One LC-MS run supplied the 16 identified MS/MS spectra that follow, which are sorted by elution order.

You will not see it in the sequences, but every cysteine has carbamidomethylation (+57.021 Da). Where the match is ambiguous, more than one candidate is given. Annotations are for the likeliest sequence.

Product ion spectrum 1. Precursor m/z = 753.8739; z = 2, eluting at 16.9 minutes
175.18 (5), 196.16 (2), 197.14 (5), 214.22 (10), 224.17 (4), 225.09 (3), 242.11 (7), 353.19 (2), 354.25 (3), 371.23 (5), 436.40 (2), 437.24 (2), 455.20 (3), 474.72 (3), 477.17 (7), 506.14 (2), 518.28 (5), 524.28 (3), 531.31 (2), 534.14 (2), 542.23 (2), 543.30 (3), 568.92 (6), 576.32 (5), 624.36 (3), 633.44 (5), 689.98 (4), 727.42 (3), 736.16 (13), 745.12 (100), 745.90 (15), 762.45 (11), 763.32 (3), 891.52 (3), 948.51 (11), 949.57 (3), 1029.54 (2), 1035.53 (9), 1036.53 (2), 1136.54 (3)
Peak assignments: 175.18 = y1 +R, 477.17 = y4 +SSK, 576.32 = y5 +V, 762.45 = y7 +GE, 891.52 = y8 +E, 948.51 = y9 +G, 474.72 = y9^2, 1035.53 = y10 +S, 518.28 = y10^2, 1136.54 = y11 +T, 568.92 = y11^2, 633.44 = y12^2 +E, 689.98 = y13^2 +L, 242.11 = b2 +QL, 371.23 = b3 +E, 224.17 = b2-18, 353.19 = b3-18, 354.25 = b3-17, 455.20 = b4-17, 542.23 = b5-17, 727.42 = b7-18, 214.22 = a2, 531.31 = a5, 745.12 = precursor-18^2, 763.32 = y7+i, 949.57 = y9+i, 1036.53 = y10+i
Candidates:
- QLETSGEGEVSSKR, probability 0.99
Chemical formula: C60H103N19O26
Calculated monoisotopic mass: 1505.7322 Da
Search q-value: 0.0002
Protein: Transcriptional repressor NrdR (nrdR, A0ABU5LMC3)
Order not shown by the fragments: G8-E9, S11-K13

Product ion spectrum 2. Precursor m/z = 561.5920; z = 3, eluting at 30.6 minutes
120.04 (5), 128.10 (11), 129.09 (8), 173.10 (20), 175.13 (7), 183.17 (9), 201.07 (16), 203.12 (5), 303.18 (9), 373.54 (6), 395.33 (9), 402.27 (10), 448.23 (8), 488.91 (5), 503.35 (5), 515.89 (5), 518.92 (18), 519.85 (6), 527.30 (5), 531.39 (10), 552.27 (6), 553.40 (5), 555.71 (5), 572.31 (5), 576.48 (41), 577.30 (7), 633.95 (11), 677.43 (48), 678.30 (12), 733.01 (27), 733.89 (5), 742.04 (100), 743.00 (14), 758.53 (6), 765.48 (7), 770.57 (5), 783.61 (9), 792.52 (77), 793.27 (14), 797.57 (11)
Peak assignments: 175.13 = y1 +R, 303.18 = y3 +AG, 402.27 = y4 +V, 531.39 = y5 +E, 765.48 = y7 +SF, 518.92 = y9^2 +RD, 576.48 = y10^2 +D, 633.95 = y11^2 +D, 677.43 = y12^2 +S, 742.04 = y13^2 +E, 792.52 = y14^2 +T, 201.07 = b2 +VT, 503.35 = b9^2, 733.01 = y13-18^2, 183.17 = b2-18, 173.10 = a2, 555.71 = precursor-18^3, 120.04 = immonium F
Candidates:
- VTESDDRDSFEVAGR, probability 0.99
Chemical formula: C68H107N21O29
Calculated monoisotopic mass: 1681.7544 Da
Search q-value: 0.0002
Order not shown by the fragments: R7-D8, A13-G14

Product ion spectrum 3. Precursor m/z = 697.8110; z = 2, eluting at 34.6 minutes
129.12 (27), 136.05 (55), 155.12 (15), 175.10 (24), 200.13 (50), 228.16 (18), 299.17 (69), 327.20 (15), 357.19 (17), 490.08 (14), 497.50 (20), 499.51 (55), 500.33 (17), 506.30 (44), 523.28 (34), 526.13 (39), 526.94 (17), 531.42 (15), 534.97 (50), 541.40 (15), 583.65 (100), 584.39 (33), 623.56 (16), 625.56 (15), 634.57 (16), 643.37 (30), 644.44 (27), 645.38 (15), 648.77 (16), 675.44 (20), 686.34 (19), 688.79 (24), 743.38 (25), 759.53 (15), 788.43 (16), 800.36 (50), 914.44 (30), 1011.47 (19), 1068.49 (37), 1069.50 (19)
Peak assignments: 175.10 = y1 +R, 523.28 = y4 +GYQ, 686.34 = y5 +Y, 743.38 = y6 +G, 800.36 = y7 +G, 914.44 = y8 +N, 1011.47 = y9 +P, 506.30 = y9^2, 1068.49 = y10 +G, 534.97 = y10^2, 327.20 = b2 +YY, 299.17 = a2, 688.79 = precursor-18^2, 1069.50 = y10+i
Candidates:
- YYGPNGGYGYQR, probability 0.99
Chemical formula: C64H83N17O19
Calculated monoisotopic mass: 1393.6051 Da
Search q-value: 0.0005
Protein: RcnB family protein (N4G62_12865, A0ABU5LSK8)
Order not shown by the fragments: G9-Q11

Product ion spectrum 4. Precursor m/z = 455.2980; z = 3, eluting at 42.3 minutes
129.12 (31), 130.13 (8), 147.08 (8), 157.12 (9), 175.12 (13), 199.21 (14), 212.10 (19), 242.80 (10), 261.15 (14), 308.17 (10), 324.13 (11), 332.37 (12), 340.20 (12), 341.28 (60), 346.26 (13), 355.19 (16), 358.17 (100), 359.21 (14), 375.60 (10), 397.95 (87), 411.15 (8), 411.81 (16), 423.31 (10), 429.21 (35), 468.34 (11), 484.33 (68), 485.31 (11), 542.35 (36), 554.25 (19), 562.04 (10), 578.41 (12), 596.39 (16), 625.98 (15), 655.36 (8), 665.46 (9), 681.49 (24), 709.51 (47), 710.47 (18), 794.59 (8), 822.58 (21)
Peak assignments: 147.08 = y1 +K, 261.15 = y2 +N, 358.17 = y3 +P, 429.21 = y4 +A, 542.35 = y5 +L, 655.36 = y6 +I, 562.04 = y10^2, 625.98 = y11^2 +K, 596.39 = b5, 709.51 = b6 +L, 355.19 = b6^2, 822.58 = b7 +I, 411.81 = b7^2, 468.34 = b8^2 +L, 129.12 = y1-18, 340.20 = y3-18, 578.41 = b5-18, 346.26 = b6-18^2, 794.59 = a7, 359.21 = y3+i, 710.47 = b6+i
Candidates:
- LKRPTLILAPNK, probability 0.99
Chemical formula: C63H114N18O15
Calculated monoisotopic mass: 1362.8711 Da
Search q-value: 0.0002
Protein: Excinuclease ABC subunit UvrB (uvrB, A0A7Y7QYT3)
Order not shown by the fragments: R3-T5

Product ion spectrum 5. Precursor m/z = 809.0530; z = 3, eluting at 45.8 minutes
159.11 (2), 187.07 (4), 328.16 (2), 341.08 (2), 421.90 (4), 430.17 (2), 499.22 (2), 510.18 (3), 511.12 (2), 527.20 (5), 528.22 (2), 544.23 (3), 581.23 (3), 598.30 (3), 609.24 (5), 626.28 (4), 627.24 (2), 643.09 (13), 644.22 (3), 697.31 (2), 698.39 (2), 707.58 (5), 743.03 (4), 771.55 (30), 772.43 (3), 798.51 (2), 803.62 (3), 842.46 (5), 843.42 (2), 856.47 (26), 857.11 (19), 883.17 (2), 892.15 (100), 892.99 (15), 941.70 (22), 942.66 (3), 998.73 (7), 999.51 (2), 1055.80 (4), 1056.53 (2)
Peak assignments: 842.46 = y8, 421.90 = y8^2, 707.58 = y14^2, 743.03 = y15^2 +A, 892.15 = y19^2, 941.70 = y20^2 +V, 998.73 = y21^2 +N, 1055.80 = y22^2 +N, 187.07 = b2 +AD, 430.17 = b4 +EN, 544.23 = b5 +N, 527.20 = b5-17, 697.31 = b7-17, 643.09 = y13^2 or b6, 771.55 = y7 or y16^2, 856.47 = y18^2 or a9, 528.22 = b5-17+i, 843.42 = y8+i
Candidates:
- ADENNVAVAGAEGAAQDATQGRGPR, probability 0.90
Chemical formula: C96H157N35O39
Calculated monoisotopic mass: 2424.1378 Da
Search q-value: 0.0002
Protein: Small ribosomal subunit protein uS5 (rpsE, A0A147IT78)
Order not shown by the fragments: A1-D2, A7-G10, E12-D17, A18-R25

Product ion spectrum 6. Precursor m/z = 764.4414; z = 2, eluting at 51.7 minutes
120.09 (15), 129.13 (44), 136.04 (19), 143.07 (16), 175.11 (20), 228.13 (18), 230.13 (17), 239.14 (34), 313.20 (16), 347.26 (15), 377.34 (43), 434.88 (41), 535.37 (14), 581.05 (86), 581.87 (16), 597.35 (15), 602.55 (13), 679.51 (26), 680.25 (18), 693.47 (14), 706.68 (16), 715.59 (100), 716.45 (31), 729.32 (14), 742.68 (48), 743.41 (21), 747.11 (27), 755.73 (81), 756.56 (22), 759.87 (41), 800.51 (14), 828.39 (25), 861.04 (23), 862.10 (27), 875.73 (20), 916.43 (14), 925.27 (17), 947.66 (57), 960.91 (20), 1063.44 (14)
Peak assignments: 347.26 = y3 +AEK, 729.32 = y7, 800.51 = y8 +A, 679.51 = y14^2, 228.13 = b3 +AVG, 129.13 = y1-18, 143.07 = a2, 313.20 = a4, 755.73 = precursor-18^2
Candidates:
- AVGISGKDAGLVIAEK, probability 0.90
Chemical formula: C67H118N18O22
Calculated monoisotopic mass: 1526.8668 Da
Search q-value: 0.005
Protein: Acetylglutamate kinase (argB, A0A7Y7QUV2)
Order not shown by the fragments: A1-V2, I4-D8, G10-I13, A14-K16

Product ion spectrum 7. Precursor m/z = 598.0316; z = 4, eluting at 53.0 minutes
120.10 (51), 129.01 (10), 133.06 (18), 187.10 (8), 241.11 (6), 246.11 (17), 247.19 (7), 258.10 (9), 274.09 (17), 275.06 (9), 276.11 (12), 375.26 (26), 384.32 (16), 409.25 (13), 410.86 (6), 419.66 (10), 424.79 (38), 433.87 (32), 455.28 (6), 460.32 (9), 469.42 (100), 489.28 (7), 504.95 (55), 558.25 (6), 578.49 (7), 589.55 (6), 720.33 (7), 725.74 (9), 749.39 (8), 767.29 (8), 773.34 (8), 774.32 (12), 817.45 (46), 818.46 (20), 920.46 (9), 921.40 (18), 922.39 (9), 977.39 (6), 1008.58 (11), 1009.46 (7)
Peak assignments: 720.33 = y6, 817.45 = y7 +P, 409.25 = y7^2, 977.39 = y8 +C, 489.28 = y8^2, 767.29 = b7, 384.32 = b7^2, 433.87 = b8^2 +V, 469.42 = b9^2 +A, 1008.58 = b10 +A, 504.95 = b10^2, 578.49 = b11^2 +F, 749.39 = b7-18, 920.46 = b9-17, 129.01 = y1-18 or a1, 120.10 = immonium F, 818.46 = y7+i, 1009.46 = b10+i
Candidates:
- RGHDSLTVAAFQECPNCGELK, probability 0.90
Chemical formula: C99H157N31O34S2
Calculated monoisotopic mass: 2388.0951 Da
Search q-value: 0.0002
Protein: Large ribosomal subunit protein bL32 (rpmF, A0A147J1U7)
Order not shown by the fragments: R1-T7, Q12-E13, N16-K21

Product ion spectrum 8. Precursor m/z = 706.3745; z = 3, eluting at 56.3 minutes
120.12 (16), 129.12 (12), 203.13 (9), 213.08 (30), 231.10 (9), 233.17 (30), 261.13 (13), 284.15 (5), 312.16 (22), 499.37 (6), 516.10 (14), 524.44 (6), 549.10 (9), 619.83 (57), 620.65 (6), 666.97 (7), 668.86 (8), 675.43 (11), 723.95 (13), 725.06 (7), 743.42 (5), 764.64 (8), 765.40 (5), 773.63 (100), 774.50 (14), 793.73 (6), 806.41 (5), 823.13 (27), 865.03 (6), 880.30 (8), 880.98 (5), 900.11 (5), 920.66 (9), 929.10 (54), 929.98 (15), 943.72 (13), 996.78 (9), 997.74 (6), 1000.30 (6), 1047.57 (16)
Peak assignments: 1047.57 = y10, 524.44 = y10^2, 773.63 = y15^2, 823.13 = y16^2 +V, 549.10 = y16^3, 880.30 = y17^2 +D, 929.10 = y18^2 +P, 668.86 = y19^3 +F, 261.13 = b2 +IF, 129.12 = y1-18, 764.64 = y15-18^2, 233.17 = a2, 516.10 = y15^3 or y10-17^2, 619.83 = b12^2 or y18^3, 675.43 = y13^2 or b13-18^2, 120.12 = immonium F
Candidates:
- IFPDVPVSSKPAEVRM[Oxidation]GSGK, probability 0.90
Chemical formula: C93H153N25O29S
Calculated monoisotopic mass: 2116.0987 Da
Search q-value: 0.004
Order not shown by the fragments: P6-K10, P11-K20

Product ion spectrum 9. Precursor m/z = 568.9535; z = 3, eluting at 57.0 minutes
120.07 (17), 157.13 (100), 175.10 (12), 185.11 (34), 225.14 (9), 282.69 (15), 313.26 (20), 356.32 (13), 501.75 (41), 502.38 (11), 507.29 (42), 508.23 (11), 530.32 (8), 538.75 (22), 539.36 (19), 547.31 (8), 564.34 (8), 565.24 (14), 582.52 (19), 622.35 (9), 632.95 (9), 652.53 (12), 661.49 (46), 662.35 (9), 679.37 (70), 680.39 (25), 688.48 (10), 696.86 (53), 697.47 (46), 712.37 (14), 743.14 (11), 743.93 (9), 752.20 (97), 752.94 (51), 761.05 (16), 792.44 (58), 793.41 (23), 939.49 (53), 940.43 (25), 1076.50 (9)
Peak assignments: 175.10 = y1 +R, 507.29 = y4 +NFA, 622.35 = y5 +D, 679.37 = y6 +G, 792.44 = y7 +L, 939.49 = y8 +F, 1076.50 = y9 +H, 538.75 = y9^2, 582.52 = y10^2 +S, 632.95 = y11^2 +T, 661.49 = y12^2 +G, 696.86 = y13^2 +A, 761.05 = y14^2 +Q, 185.11 = b2 +AL, 313.26 = b3 +Q, 652.53 = y12-18^2, 157.13 = a2 or y1-18, 120.07 = immonium F, 508.23 = y4+i, 680.39 = y6+i, 793.41 = y7+i, 940.43 = y8+i
Candidates:
- ALQAGTSHFLGDNFAR, probability 0.99
Chemical formula: C75H113N23O23
Calculated monoisotopic mass: 1703.8380 Da
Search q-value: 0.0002
Protein: Proline--tRNA ligase (proS, A0A7Y7QSR2)
Order not shown by the fragments: A1-L2, N13-A15

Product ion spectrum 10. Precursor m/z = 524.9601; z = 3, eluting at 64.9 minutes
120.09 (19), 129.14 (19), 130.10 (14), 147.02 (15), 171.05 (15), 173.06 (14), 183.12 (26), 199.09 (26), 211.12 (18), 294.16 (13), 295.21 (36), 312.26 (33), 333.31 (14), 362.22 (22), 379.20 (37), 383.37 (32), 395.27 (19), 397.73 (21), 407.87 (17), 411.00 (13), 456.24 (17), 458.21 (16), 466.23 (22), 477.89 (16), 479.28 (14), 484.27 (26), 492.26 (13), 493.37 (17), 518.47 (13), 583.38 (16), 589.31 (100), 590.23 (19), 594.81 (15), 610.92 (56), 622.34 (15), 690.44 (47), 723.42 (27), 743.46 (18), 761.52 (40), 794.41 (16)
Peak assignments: 147.02 = y1 +K, 379.20 = y3 +TM, 492.26 = y4 +I, 589.31 = y5 +P, 295.21 = y5^2, 690.44 = y6 +T, 761.52 = y7 +A, 199.09 = b2 +TP, 312.26 = b3 +I, 484.27 = b5 +TA, 583.38 = b6 +V, 129.14 = y1-18, 743.46 = y7-18, 407.87 = y8-18^2, 294.16 = b3-18, 395.27 = b4-18, 466.23 = b5-18, 723.42 = b8-18, 794.41 = b9-18, 397.73 = b9-18^2, 171.05 = a2, 456.24 = a5, 362.22 = b8-18^2 or y3-17, 622.34 = b7-18 or y13-18^2, 590.23 = y5+i
Candidates:
- TPITAVGTAATPITMK, probability 0.99
Chemical formula: C69H121N17O22S
Calculated monoisotopic mass: 1571.8593 Da
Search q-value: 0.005
Protein: Glycoside hydrolase family 97 protein (HKX05_02035, A0A7Y7QT96)
Order not shown by the fragments: T1-P2, T4-A5, G7-A9, T14-M15

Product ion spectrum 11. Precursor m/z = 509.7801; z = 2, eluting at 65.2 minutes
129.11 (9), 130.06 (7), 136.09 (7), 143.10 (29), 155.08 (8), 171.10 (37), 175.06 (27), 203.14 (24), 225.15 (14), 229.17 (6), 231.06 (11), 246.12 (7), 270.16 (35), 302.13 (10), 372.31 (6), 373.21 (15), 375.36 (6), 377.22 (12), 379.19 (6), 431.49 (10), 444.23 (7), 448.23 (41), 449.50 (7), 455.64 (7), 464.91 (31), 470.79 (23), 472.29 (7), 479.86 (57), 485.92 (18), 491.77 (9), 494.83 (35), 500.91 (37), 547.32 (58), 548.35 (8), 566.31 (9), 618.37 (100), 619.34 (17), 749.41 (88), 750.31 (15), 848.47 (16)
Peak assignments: 175.06 = y1 +R, 246.12 = y2 +A, 377.22 = y3 +M, 448.23 = y4 +A, 547.32 = y5 +V, 618.37 = y6 +A, 749.41 = y7 +M, 375.36 = y7^2, 848.47 = y8 +V, 171.10 = b2 +GL, 270.16 = b3 +V, 472.29 = b5 +MA, 229.17 = y2-17, 143.10 = a2, 373.21 = a4, 444.23 = a5, 500.91 = precursor-18^2, 548.35 = y5+i, 619.34 = y6+i, 750.31 = y7+i
Candidates:
- GLVMAVAMAR, probability 0.99
Chemical formula: C43H79N13O11S2
Calculated monoisotopic mass: 1017.5463 Da
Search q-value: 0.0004
Order not shown by the fragments: G1-L2

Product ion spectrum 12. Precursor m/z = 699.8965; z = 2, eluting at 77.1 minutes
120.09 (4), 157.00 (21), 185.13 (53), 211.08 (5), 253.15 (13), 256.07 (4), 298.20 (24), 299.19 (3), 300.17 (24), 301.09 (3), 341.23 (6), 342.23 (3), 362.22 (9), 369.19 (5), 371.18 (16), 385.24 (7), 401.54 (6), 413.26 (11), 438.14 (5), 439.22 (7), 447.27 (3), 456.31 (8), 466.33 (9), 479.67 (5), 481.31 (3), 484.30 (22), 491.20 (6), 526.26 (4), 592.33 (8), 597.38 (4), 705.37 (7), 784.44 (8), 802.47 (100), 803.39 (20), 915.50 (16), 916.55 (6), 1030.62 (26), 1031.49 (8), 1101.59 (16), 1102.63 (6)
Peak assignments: 362.22 = y4, 491.20 = y5 +E, 592.33 = y6 +T, 705.37 = y7 +L, 802.47 = y8 +P, 915.50 = y9 +L, 1030.62 = y10 +D, 1101.59 = y11 +A, 185.13 = b2 +IA, 298.20 = b3 +L, 369.19 = b4 +A, 484.30 = b5 +D, 597.38 = b6 +L, 784.44 = y8-18, 466.33 = b5-18, 157.00 = a2, 341.23 = a4, 456.31 = a5, 803.39 = y8+i, 916.55 = y9+i, 1031.49 = y10+i, 1102.63 = y11+i
Candidates:
- IALADLPLTEGGTK, probability 0.99
Chemical formula: C62H107N15O21
Calculated monoisotopic mass: 1397.7766 Da
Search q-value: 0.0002
Protein: TonB-dependent receptor (N4G62_03920, A0ABU5LMK3)
Order not shown by the fragments: I1-A2, G11-K14

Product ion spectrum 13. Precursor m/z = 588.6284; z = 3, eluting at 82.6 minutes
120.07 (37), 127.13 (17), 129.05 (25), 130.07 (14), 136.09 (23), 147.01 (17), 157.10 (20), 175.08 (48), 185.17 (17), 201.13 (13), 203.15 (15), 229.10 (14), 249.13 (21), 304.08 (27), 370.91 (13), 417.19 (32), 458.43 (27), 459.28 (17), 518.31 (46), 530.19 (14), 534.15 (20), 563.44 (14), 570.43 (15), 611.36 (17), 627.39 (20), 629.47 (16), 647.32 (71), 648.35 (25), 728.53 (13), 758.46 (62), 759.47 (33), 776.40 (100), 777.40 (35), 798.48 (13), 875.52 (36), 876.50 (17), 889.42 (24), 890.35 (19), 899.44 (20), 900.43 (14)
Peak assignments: 175.08 = y1 +R, 304.08 = y2 +E, 417.19 = y3 +I, 518.31 = y4 +T, 647.32 = y5 +E, 776.40 = y6 +E, 875.52 = y7 +V, 136.09 = b3^2 +AKA, 229.10 = b5^2 +DA, 570.43 = b6 +L, 627.39 = b7 +G, 758.46 = b8 +M, 889.42 = b9 +M, 157.10 = y1-18, 370.91 = b8-18^2, 648.35 = y5+i, 759.47 = b8+i, 777.40 = y6+i, 876.50 = y7+i
Candidates:
- AKADALGMMVEETIER, probability 0.99
Chemical formula: C73H126N20O26S2
Calculated monoisotopic mass: 1762.8594 Da
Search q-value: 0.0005
Protein: ATPase (N4G62_05950, A0ABU5LNQ4)
Order not shown by the fragments: A1-A3, D4-A5

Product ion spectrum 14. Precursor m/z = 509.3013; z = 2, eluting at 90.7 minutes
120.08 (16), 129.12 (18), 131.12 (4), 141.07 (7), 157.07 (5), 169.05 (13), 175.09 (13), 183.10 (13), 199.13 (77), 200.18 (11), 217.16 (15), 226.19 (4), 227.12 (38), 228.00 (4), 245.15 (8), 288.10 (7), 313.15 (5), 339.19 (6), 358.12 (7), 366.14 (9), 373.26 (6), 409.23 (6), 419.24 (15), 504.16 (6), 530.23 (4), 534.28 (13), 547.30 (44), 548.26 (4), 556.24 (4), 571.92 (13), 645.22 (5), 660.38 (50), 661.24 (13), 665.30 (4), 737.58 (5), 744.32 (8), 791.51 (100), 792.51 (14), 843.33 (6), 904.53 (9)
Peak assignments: 175.09 = y1 +R, 288.10 = y2 +I, 419.24 = y3 +M, 547.30 = y4 +Q, 660.38 = y5 +L, 791.51 = y6 +M, 904.53 = y7 +L, 227.12 = b2 +LL, 358.12 = b3 +M, 843.33 = b7, 157.07 = y1-18, 530.23 = y4-17, 199.13 = a2, 548.26 = y4+i, 661.24 = y5+i, 792.51 = y6+i
Candidates:
- LLMLQMIR, probability 0.99
Chemical formula: C45H84N12O10S2
Calculated monoisotopic mass: 1016.5875 Da
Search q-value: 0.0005
Order not shown by the fragments: none

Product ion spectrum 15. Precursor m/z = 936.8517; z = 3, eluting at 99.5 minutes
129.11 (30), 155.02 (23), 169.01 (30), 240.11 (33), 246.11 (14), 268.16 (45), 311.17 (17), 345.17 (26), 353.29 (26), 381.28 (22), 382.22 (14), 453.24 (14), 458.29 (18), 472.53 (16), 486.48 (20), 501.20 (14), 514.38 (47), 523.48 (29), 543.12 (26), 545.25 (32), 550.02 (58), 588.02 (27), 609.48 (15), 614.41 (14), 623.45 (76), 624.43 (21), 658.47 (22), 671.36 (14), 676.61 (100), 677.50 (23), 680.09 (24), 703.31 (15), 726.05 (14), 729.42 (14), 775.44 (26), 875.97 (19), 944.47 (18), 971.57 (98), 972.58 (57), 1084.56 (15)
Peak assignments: 775.44 = y7, 971.57 = y9 +PV, 486.48 = y9^2, 1084.56 = y10 +L, 676.61 = y13^2 +PGI, 726.05 = y14^2 +V, 246.11 = b4^2, 703.31 = b7 +AAA, 944.47 = b10 +AGI, 523.48 = b11^2 +T, 623.45 = b13^2 +AE, 680.09 = b14^2 +I, 729.42 = b15^2 +V, 458.29 = y4-17, 543.12 = y10^2 or b5-18, 614.41 = b6-18 or b13-18^2, 972.58 = y9+i
Candidates:
- FRDAAAAAGITAEIVPGILPVSNVAQTR, probability 0.90
Chemical formula: C124H206N36O38
Calculated monoisotopic mass: 2807.5294 Da
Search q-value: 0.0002
Protein: Methylenetetrahydrofolate reductase (metF, A0ABU5LTQ4)
Order not shown by the fragments: F1-A4, A8-I10, A12-E13, P16-I18, P20-V21, S22-R28

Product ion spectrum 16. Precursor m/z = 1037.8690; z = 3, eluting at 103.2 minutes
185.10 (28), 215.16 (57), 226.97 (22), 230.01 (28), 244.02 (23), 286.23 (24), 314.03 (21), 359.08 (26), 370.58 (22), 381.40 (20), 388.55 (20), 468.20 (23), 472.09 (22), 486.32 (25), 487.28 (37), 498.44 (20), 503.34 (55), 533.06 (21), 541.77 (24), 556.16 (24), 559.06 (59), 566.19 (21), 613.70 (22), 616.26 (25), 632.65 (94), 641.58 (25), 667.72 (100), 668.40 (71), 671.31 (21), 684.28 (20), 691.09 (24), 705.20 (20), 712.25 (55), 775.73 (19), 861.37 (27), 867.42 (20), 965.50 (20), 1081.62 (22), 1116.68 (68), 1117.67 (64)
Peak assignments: 503.34 = y4, 616.26 = y5 +I, 861.37 = y7 +NM, 1116.68 = y10 +PSA, 559.06 = y10^2, 215.16 = b2 +TL, 286.23 = b3 +A, 487.28 = b5 +NS, 671.31 = b7 +PS, 867.42 = b9 +PV, 1081.62 = b11 +DV, 641.58 = b13^2 +IS, 712.25 = b15^2 +AA, 486.32 = y4-17, 965.50 = b10-17
Candidates:
- TLANSPSPVDVISAAELTTQPSANMIDQLK, probability 0.90
Chemical formula: C133H223N35O48S
Calculated monoisotopic mass: 3110.5805 Da
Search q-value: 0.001
Protein: TonB-dependent receptor (HKX05_19900, A0A7Y7QYJ5)
Order not shown by the fragments: T1-L2, N4-S5, P6-S7, P8-V9, D10-V11, I12-S13, E16-Q20, P21-A23, N24-M25, D27-K30

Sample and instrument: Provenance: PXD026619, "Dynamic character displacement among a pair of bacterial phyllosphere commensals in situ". The study's record names Rhizobium sp. Leaf68 and Sphingomonas sp. Leaf257. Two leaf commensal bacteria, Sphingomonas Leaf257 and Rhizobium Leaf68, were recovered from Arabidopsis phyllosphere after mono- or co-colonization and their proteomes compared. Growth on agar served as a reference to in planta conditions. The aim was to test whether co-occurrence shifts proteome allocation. Digestion was done with trypsin. Acquired on Orbitrap Fusion with HCD. MS2 resolution: low (0.5 m/z tolerance).